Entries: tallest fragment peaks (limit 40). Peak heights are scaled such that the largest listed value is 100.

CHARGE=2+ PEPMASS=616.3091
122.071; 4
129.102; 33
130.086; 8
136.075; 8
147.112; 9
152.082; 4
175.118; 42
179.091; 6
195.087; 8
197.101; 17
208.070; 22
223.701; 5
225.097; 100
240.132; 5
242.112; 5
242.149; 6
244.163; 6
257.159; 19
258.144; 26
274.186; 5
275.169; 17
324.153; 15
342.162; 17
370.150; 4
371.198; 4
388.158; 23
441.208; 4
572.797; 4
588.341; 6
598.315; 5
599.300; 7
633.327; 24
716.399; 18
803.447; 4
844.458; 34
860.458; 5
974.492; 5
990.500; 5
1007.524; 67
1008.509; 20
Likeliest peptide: SHYQQSLNVR - 99%
Modifications: none
Elemental formula: C52H82N18O17
Backbone bonds with an ion: 7 of 9
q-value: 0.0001
Species: Mus musculus
Order not shown by the fragments: S6-N8
Explained peaks: 136.075 immonium Y, 175.118 y1, 197.101 a2, 225.097 b2, 257.159 y2-17, 274.186 y2, 370.150 b3-18, 371.198 y3-17, 388.158 b3, 572.797 y9^2+, 588.341 y5, 716.399 y6, 844.458 y7, 990.500 y8-17, 1007.524 y8

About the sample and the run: The sample is from Mus musculus. Recorded for this sample: material: male germ cells; fraction: fraction 3. enzyme=trypsin. How were the spectra acquired? On Q Exactive HF, using HCD.